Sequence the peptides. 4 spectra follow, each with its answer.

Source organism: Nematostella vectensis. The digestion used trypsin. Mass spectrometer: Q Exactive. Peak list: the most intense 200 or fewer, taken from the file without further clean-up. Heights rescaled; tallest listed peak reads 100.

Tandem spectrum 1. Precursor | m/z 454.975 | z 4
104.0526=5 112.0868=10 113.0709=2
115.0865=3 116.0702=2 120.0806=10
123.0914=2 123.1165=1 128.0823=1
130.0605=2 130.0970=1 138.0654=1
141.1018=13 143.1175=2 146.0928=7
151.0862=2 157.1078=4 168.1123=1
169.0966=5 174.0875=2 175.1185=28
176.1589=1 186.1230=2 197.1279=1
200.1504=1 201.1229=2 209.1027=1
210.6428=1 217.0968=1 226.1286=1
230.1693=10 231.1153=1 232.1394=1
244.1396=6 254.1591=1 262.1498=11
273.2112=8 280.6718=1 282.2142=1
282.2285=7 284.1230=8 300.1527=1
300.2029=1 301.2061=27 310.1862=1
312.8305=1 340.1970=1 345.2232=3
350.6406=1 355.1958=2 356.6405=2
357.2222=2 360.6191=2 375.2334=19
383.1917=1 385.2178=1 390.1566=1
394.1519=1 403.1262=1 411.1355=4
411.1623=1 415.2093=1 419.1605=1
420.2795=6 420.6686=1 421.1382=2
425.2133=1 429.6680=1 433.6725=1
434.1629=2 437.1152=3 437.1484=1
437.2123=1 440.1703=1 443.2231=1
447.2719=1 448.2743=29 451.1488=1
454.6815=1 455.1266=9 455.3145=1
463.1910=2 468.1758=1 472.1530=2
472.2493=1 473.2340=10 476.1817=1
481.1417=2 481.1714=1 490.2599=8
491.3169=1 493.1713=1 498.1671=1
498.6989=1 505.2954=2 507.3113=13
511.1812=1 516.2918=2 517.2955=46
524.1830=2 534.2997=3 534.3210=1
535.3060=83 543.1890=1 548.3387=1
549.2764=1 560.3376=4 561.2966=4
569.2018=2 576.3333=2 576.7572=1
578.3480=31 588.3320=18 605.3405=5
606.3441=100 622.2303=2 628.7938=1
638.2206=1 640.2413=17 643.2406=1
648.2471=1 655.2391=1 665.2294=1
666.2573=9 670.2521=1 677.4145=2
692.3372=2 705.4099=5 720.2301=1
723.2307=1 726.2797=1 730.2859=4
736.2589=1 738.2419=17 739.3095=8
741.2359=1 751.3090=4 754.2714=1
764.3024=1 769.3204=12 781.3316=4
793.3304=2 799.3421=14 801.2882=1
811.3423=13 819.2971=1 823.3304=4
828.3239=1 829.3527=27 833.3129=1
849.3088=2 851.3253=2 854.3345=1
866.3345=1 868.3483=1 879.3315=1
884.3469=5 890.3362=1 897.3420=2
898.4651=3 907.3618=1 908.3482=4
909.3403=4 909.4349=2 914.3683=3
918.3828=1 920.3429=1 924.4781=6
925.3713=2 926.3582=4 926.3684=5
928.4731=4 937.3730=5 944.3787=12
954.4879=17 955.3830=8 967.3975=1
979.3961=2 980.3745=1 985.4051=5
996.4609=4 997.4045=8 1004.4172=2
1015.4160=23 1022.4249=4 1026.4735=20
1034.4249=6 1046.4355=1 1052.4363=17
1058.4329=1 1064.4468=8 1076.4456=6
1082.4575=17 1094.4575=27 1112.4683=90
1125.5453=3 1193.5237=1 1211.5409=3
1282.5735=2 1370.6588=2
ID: (+229.16)-AFSAVPADVMADLSR with a calcium ion in place of two protons (+37.947 Da); the site is not settled
Chance of being right: 0.90
From protein: FAS1 domain-containing protein (NEMVEDRAFT_v1g238669, A7RJ38)
Ion assignments: 104.0526 -> immonium M | 112.0868 -> immonium R-NH3 | 120.0806 -> immonium F | 141.1018 -> int PA-CO | 157.1078 -> y1-H2O | 169.0966 -> int PA | 175.1185 -> y1 | 197.1279 -> int VP | 201.1229 -> int LS | 230.1693 -> whole tag | 231.1153 -> int VM | 244.1396 -> y2-H2O | 262.1498 -> y2 | 273.2112 -> a1 | 300.1527 -> int ADL | 301.2061 -> b1 | 355.1958 -> int SAVP | 357.2222 -> y3-H2O | 375.2334 -> y3 | 420.2795 -> a2 | 421.1382 -> int VPAD(+37.95) | 448.2743 -> b2 | 455.1266 -> int AD(+37.95)VM | 472.2493 -> y4-H2O | 473.2340 -> y4-NH3 | 490.2599 -> y4 | 507.3113 -> a3 | 517.2955 -> b3-H2O | 535.3060 -> b3 | 561.2966 -> y5 | 578.3480 -> a4 | 588.3320 -> b4-H2O | 606.3441 -> b4 | 677.4145 -> a5 | 692.3372 -> y6 | 705.4099 -> b5 | 926.3684 -> y8-H2O | 944.3787 -> y8 | 997.4045 -> y9-H2O | 1015.4160 -> y9 | 1026.4735 -> b8 | 1094.4575 -> y10-H2O | 1112.4683 -> y10 | 1125.5453 -> b9 | 1193.5237 -> y11-H2O | 1211.5409 -> y11 | 1282.5735 -> y12

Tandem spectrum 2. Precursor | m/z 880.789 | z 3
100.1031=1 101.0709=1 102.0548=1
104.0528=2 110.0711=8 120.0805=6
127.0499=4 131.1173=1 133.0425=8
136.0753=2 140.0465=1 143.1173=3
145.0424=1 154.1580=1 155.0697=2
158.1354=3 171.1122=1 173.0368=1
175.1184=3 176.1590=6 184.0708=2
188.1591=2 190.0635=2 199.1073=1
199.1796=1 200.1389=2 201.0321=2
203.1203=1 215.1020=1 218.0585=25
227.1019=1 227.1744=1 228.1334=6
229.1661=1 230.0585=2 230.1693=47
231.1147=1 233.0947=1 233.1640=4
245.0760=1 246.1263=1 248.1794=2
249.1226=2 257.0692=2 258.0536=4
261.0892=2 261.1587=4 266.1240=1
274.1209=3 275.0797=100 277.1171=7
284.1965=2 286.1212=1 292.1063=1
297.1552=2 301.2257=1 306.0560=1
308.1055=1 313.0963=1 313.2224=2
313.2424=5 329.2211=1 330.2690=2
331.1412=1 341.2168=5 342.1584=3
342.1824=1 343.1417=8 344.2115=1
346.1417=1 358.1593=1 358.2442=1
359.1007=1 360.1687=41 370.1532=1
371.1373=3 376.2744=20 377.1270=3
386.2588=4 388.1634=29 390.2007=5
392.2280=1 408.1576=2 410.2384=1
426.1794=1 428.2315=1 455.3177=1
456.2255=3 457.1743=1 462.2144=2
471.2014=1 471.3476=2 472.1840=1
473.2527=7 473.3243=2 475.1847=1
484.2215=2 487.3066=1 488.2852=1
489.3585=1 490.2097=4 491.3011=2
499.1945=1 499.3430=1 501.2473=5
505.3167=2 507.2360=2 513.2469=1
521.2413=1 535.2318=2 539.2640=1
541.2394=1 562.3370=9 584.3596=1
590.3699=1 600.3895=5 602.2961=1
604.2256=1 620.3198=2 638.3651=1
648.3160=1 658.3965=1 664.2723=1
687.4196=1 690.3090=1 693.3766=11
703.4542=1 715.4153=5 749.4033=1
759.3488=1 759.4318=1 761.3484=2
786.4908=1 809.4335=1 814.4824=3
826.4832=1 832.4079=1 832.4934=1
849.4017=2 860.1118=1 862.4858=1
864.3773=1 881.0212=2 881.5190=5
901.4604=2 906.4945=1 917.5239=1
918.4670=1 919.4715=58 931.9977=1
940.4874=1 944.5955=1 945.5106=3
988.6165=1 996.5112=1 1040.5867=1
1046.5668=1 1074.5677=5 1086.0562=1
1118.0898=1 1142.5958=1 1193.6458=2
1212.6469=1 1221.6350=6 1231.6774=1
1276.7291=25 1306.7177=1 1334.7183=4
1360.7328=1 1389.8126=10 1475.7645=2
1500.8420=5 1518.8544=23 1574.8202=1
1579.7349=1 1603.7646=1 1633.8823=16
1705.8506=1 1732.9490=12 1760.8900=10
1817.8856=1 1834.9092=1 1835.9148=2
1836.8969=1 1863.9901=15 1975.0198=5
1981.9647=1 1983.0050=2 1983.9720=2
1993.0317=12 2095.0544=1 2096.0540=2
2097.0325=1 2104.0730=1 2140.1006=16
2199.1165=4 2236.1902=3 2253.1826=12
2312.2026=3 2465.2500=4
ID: C(+57.02)GGILFEMVDEIK(+229.16)PEMGEK(+229.16)
Chance of being right: 0.99
Molecular formula: C110[13C]8H192N24[15N]2O35S3; Monoisotopic mass: 2639.3415 Da; From protein: Integrin beta (NEMVEDRAFT_v1g80868, A7RGD5)
Ion assignments: 102.0548 -> immonium E | 104.0528 -> immonium M | 120.0805 -> immonium F | 133.0425 -> a1 | 143.1173 -> int GI-CO | 171.1122 -> int GI | 190.0635 -> a2 | 199.1073 -> int PE-CO | 199.1796 -> int IL-CO | 203.1203 -> int MV-CO | 215.1020 -> int VD | 218.0585 -> b2 | 227.1019 -> int PE | 227.1744 -> int IL | 228.1334 -> int GGI | 230.1693 -> whole tag | 231.1147 -> int MV | 233.0947 -> int EM-CO | 233.1640 -> int LF-CO | 245.0760 -> int DE | 249.1226 -> int FE-CO | 257.0692 -> b3-H2O | 261.0892 -> int EM | 261.1587 -> int LF | 275.0797 -> b3 | 277.1171 -> int FE | 284.1965 -> int GIL | 341.2168 -> int GGIL | 346.1417 -> int MVD | 358.1593 -> int DEI | 360.1687 -> a4 | 370.1532 -> b4-H2O | 376.2744 -> y1 | 388.1634 -> b4 | 390.2007 -> int LFE | 408.1576 -> int FEM | 455.3177 -> int K(+229.16)P | 471.3476 -> int IK(+229.16) | 473.2527 -> a5 | 475.1847 -> int EMVD | 487.3066 -> y2-H2O | 488.2852 -> y2-NH3 | 501.2473 -> b5 | 505.3167 -> y2 | 521.2413 -> int LFEM | 562.3370 -> y3 | 584.3596 -> int K(+229.16)PE | 600.3895 -> int EIK(+229.16) | 620.3198 -> a6 | 648.3160 -> b6 | 693.3766 -> y4 | 715.4153 -> int DEIK(+229.16) | 759.3488 -> b7-H2O | 901.4604 -> y6-H2O | 919.4715 -> y6 | 1118.0898 -> y15-H2O++ | 1276.7291 -> y7 | 1389.8126 -> y8 | 1500.8420 -> y9-H2O | 1518.8544 -> y9 | 1633.8823 -> y10 | 1732.9490 -> y11 | 1863.9901 -> y12 | 1975.0198 -> y13-H2O | 1993.0317 -> y13 | 2140.1006 -> y14 | 2253.1826 -> y15

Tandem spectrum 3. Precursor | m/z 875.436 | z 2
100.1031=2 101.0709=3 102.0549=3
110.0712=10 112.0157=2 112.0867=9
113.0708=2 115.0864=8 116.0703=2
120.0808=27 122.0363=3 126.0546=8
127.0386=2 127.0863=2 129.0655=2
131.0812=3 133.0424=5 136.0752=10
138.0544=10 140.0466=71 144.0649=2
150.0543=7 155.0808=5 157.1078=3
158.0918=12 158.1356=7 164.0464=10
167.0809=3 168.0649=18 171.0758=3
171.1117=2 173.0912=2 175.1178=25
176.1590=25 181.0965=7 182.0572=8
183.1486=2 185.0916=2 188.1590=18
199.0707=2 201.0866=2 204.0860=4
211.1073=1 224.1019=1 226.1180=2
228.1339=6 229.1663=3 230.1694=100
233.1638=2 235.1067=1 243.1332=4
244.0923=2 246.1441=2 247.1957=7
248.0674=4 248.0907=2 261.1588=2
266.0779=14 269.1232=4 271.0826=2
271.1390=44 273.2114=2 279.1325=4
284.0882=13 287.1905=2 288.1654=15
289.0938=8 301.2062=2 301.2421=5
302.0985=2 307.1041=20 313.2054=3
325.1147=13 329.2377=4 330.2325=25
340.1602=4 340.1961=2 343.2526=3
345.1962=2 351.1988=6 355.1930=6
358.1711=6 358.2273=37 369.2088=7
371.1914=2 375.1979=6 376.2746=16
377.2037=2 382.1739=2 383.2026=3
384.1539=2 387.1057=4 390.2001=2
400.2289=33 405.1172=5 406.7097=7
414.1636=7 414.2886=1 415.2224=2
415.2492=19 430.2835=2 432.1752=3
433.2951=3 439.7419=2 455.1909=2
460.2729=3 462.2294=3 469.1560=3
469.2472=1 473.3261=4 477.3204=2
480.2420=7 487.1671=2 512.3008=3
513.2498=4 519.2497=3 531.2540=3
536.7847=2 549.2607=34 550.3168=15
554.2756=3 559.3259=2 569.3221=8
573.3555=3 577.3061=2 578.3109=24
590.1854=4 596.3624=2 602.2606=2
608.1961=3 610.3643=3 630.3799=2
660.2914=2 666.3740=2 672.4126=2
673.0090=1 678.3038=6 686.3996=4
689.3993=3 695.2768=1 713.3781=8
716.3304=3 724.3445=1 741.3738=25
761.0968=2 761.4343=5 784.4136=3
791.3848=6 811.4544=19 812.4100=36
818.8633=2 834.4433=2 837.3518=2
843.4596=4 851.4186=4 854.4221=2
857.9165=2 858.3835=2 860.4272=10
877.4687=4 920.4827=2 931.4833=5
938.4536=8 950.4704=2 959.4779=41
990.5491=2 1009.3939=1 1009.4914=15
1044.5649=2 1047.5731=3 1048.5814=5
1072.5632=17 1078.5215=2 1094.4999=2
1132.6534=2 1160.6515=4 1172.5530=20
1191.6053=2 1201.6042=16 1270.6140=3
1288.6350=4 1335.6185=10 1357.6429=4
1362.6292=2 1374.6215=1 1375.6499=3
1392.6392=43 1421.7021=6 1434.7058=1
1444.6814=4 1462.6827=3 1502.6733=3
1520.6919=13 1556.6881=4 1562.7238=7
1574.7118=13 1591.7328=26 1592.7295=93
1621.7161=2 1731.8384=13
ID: (+229.16)-QGYYAFIESSSP(+15.99)R
Chance of being right: 0.90
Molecular formula: C76[13C]4H117N18[15N]O25; Monoisotopic mass: 1748.8573 Da; From protein: MAM domain-containing protein (NEMVEDRAFT_v1g199073, A7RM00)
Ion assignments: 101.0709 -> immonium Q | 102.0549 -> immonium E | 112.0867 -> immonium R-NH3 | 120.0808 -> immonium F | 136.0752 -> immonium Y | 157.1078 -> y1-H2O | 158.0918 -> y1-NH3 | 173.0912 -> int SP(+15.99)-CO | 175.1178 -> y1 | 201.0866 -> int SP(+15.99) | 230.1694 -> whole tag | 233.1638 -> int FI-CO | 235.1067 -> int YA | 243.1332 -> int IE | 261.1588 -> int FI | 271.1390 -> y2-NH3 | 288.1654 -> y2 | 330.2325 -> a1 | 358.1711 -> y3-NH3 | 358.2273 -> b1 | 375.1979 -> y3 | 382.1739 -> int YAF | 384.1539 -> int GYY | 390.2001 -> int FIE | 415.2492 -> b2 | 455.1909 -> int GYYA | 462.2294 -> y4 | 531.2540 -> y5-H2O | 549.2607 -> y5 | 550.3168 -> a3 | 578.3109 -> b3 | 660.2914 -> y6-H2O | 678.3038 -> y6 | 713.3781 -> a4 | 724.3445 -> b4-NH3 | 741.3738 -> b4 | 784.4136 -> a5 | 791.3848 -> y7 | 812.4100 -> b5 | 931.4833 -> a6 | 938.4536 -> y8 | 959.4779 -> b6 | 1009.4914 -> y9 | 1044.5649 -> a7 | 1072.5632 -> b7 | 1172.5530 -> y10 | 1201.6042 -> b8 | 1270.6140 -> b9-H2O | 1288.6350 -> b9 | 1335.6185 -> y11 | 1374.6215 -> y12-H2O | 1392.6392 -> y12 | 1444.6814 -> b11-H2O

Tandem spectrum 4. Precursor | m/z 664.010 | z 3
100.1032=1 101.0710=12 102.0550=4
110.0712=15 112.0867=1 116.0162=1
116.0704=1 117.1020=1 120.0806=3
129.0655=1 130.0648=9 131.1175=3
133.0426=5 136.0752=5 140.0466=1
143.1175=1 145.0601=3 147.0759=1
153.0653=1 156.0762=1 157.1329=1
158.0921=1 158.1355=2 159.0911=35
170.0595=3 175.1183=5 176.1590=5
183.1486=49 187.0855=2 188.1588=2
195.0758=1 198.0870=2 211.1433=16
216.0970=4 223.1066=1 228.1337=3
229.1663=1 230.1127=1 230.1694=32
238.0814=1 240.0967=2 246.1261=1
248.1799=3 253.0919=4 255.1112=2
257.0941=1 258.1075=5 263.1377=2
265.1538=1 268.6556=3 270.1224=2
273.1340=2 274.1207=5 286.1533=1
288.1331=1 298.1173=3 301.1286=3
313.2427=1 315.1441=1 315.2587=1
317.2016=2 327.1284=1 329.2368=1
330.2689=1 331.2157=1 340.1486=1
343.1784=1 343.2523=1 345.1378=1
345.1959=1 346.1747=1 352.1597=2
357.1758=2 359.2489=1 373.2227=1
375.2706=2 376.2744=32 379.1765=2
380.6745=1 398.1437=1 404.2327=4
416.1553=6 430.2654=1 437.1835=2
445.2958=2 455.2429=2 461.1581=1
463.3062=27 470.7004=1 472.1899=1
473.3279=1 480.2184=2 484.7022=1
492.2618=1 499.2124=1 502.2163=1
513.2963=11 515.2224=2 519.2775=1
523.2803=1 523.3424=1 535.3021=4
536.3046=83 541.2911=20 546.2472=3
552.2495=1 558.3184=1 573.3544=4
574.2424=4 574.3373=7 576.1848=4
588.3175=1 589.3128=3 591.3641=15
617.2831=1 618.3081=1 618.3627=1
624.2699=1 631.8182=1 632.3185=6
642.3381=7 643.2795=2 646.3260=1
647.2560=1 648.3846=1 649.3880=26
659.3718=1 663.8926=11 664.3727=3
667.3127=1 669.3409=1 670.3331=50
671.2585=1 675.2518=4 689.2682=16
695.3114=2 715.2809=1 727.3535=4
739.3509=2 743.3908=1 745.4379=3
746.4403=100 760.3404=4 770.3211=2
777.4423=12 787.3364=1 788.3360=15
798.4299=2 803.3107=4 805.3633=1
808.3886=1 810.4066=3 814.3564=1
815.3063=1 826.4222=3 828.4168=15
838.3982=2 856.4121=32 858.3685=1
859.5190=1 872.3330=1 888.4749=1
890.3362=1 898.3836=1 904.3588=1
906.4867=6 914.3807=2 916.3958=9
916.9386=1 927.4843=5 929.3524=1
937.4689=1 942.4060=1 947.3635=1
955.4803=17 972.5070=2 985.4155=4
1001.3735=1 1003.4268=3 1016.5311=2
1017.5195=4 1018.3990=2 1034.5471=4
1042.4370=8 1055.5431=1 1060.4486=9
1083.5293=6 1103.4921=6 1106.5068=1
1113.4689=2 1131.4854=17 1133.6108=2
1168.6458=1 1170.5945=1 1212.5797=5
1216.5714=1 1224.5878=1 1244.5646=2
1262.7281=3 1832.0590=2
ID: (+229.16)-SSHEWVQEWQSK(+229.16) with an M+1 precursor
Chance of being right: 0.90
Molecular formula: C84[13C]8H135N21[15N]2O26; Monoisotopic mass: 1988.0158 Da; From protein: CBS domain-containing protein (NEMVEDRAFT_v1g163878, A7RXK5)
Ion assignments: 101.0710 -> immonium Q | 102.0550 -> immonium E | 110.0712 -> immonium H | 159.0911 -> immonium W | 230.1694 -> whole tag | 317.2016 -> b1 | 357.1758 -> int VQE | 359.2489 -> y1-NH3 | 376.2744 -> y1 | 404.2327 -> b2 | 445.2958 -> y2-H2O | 463.3062 -> y2 | 513.2963 -> a3 | 523.2803 -> b3-H2O | 541.2911 -> b3 | 573.3544 -> y3-H2O | 574.3373 -> y3-NH3 | 591.3641 -> y3 | 642.3381 -> a4 | 670.3331 -> b4 | 777.4423 -> y4 | 828.4168 -> a5 | 838.3982 -> b5-H2O | 856.4121 -> b5 | 888.4749 -> y5-H2O | 906.4867 -> y5 | 927.4843 -> a6 | 937.4689 -> b6-H2O | 955.4803 -> b6 | 1016.5311 -> y6-H2O | 1017.5195 -> y6-NH3 | 1034.5471 -> y6 | 1055.5431 -> a7 | 1083.5293 -> b7 | 1133.6108 -> y7 | 1212.5797 -> b8